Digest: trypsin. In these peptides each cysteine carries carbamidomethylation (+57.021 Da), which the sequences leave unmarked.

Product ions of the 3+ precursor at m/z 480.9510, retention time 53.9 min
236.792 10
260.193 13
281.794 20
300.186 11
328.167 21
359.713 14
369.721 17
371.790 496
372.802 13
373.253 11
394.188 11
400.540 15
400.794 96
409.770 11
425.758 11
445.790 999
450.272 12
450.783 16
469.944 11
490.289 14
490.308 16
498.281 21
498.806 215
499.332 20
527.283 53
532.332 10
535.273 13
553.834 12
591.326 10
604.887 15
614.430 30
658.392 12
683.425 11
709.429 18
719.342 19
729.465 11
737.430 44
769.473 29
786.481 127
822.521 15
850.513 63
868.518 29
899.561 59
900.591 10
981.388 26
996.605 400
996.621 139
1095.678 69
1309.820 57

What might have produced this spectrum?
MTLVPLGDRVVLK - near certain

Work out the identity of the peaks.
260.19: y2
614.43: y5
729.47: y6
786.48: y7
899.56: y8
996.62: y9
498.81: y9²⁺
1095.68: y10
604.89: y11²⁺
1309.82: y12
591.33: b11²⁺
490.31: y9-NH3²⁺
328.17: b3-H2O

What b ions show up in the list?
b11.

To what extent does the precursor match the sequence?
theoretical_mz=480.9584; error=-15.4 ppm.

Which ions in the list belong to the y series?
y2, y5, y6, y7, y8, y9, y10, y11 and y12.